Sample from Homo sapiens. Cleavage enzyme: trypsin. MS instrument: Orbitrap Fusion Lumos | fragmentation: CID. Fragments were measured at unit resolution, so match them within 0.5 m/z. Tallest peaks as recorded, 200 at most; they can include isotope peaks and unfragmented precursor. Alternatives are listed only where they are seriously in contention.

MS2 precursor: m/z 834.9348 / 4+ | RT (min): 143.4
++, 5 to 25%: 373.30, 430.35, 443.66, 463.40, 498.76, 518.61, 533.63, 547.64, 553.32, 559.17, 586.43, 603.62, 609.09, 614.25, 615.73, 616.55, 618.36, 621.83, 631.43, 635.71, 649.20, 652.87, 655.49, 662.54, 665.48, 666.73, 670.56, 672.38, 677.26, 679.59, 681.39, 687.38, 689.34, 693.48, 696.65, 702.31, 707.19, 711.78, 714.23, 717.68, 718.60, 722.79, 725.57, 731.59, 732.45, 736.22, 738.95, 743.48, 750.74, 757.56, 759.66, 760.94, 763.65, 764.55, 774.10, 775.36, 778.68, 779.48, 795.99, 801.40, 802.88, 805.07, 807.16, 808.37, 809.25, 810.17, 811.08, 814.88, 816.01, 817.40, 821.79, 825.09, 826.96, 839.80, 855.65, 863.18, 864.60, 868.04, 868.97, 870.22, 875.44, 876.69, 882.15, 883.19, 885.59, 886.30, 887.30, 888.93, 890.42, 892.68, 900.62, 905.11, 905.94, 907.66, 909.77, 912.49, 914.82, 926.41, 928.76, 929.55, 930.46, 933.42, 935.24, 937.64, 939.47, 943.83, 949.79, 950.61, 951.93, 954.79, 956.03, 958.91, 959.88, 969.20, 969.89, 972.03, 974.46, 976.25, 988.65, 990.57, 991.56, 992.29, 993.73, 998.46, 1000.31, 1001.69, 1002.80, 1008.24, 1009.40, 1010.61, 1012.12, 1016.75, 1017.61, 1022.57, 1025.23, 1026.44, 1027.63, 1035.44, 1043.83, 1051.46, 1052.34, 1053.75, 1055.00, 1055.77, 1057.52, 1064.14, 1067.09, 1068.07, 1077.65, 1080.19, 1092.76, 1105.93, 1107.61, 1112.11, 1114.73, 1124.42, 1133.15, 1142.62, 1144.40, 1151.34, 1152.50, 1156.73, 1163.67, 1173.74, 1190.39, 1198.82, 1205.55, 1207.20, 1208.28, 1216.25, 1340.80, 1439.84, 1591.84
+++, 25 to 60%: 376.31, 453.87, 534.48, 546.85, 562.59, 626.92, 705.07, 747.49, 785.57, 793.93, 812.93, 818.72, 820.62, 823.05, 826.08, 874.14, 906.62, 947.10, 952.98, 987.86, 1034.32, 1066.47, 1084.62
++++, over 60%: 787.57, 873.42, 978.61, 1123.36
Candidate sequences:
- [TMT6plex]-SIFGSSNNSFSSFPVSSAVLGEPFQASK[TMT6plex] - near certain, 99%
PTMs: a TMT 6/10/11-plex tag on the N-terminus and a TMT 6/10/11-plex tag on K28
Molecular formula: C145[13C]8H232N34[15N]2O47
Precursor mass error: +0.6 ppm
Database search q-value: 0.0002
Species: Homo sapiens
Residues whose order the peaks leave open: S1-I2, F3-S6, V15-L20, G21-E22, P23-F24
Matched peaks:
- y15^2+, 873.42
- b20^2+, 1123.36
- y18^2+, 1034.32
- y8^2+, 546.85
- y6^2+, 453.87
- y1, 376.31
- y16^2+, 947.10
- y6, 906.62
- y3, 534.48
- y17^2+, 990.57
- b6, 808.37
- y6 iso1, 907.66
- b13, 1591.84
- b22^2+, 1216.25
- y2, 463.40
- y20^2+, 1151.34
- y19^2+, 1107.61
- y14^2+, 825.09
- y4, 662.54
- y8, 1092.76
- b2, 430.35
- b6 iso1, 809.25